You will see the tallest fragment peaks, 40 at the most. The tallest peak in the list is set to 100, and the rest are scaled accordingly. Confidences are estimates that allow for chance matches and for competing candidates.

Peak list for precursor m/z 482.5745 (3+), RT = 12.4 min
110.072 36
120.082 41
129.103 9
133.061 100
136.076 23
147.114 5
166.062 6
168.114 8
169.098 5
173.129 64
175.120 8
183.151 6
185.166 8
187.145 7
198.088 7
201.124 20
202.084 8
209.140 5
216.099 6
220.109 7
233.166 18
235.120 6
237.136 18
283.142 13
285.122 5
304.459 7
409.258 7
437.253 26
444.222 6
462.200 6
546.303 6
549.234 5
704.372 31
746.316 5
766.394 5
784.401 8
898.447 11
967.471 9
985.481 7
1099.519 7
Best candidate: SIVHPSYNSNTLN
Confidence: 0.99
Modifications: none
Chemical formula: C62H96N18O22
Precursor error: +4.8 ppm
Matched intensity: 66%
Bond coverage: 7 of 12
Protein: Serine protease 1 (PRSS1, P00760)
Observed mass: 1444.702 Da
Cleavage: one end was not made by the enzyme
Order not shown by the fragments: S1-I2, V3-H4, P5-Y7, T11-L12
Annotated peaks: 133.061 is y1, 173.129 is a2, 110.072 is imm(H), 437.253 is b4, 136.076 is imm(Y), 201.124 is b2, 237.136 is int. VH, 898.447 is b8, 967.471 is b9-H2O, 202.084 is int. NS, 784.401 is b7, 409.258 is a4, 985.481 is b9, 198.088 is int. NT-H2O, 1099.519 is b10, 235.120 is int. HP, 216.099 is int. NT, 462.200 is int. PSYN, 209.140 is int. VH-CO, 766.394 is b7-H2O, 549.234 is int. PSYNS

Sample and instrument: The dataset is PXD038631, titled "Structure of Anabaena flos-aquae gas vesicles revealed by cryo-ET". Sample species: Dolichospermum flos-aquae 04-10. Sample conditions: material: purified gas vesicles; treatment: cross-linker DSSO. Digestion of the proteins employed trypsin. The spectra come from Q Exactive HF, and fragmentation was by HCD.